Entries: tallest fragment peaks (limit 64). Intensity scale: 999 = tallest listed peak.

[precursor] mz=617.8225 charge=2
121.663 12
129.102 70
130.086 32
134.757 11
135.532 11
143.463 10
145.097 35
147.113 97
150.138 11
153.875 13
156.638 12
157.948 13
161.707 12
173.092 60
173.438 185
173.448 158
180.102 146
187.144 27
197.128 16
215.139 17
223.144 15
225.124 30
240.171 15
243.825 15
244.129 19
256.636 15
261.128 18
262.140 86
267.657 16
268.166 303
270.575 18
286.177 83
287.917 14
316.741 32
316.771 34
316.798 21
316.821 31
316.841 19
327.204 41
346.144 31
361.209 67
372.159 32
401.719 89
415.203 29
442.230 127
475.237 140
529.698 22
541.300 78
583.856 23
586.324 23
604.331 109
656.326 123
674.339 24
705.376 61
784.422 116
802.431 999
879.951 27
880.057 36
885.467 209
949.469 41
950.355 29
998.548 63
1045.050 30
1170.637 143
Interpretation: ATLM[Oxidation]PTKDVDK, 99%
Chemical formula: C52H91N13O19S | Cleavages seen: 8 of 10 | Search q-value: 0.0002 | From protein: Tuberin (TSC2, P49815) | Organism: Homo sapiens | Measured neutral mass: 1233.630 Da
Peak labels: 802.431: y7, 268.166: b3-H2O, 885.467: y8-CH4SO, 475.237: y8^2, 442.230: internal PTKD, 656.326: internal PTKDVD, 784.422: y7-H2O, 604.331: y5, 147.113: y1, 401.719: y7^2, 262.140: y2, 286.177: b3, 541.300: internal PTKDV, 129.102: y1-H2O, 361.209: y3, 998.548: y9-CH4SO, 705.376: y6, 173.092: b2, 327.204: internal PTK, 949.469: y8, 145.097: a2, 130.086: y1-NH3, 346.144: internal M[Oxidation]PT, 415.203: b4-H2O, 187.144: internal TL-CO, 586.324: y5-H2O, 244.129: y2-H2O, 261.128: internal LM[Oxidation], 215.139: internal TL, 197.128: internal TL-H2O

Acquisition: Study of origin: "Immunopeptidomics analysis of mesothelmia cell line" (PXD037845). The biological material was derived from Homo sapiens. Undigested sample; no protease applied. The mass spectrometer was Orbitrap Fusion.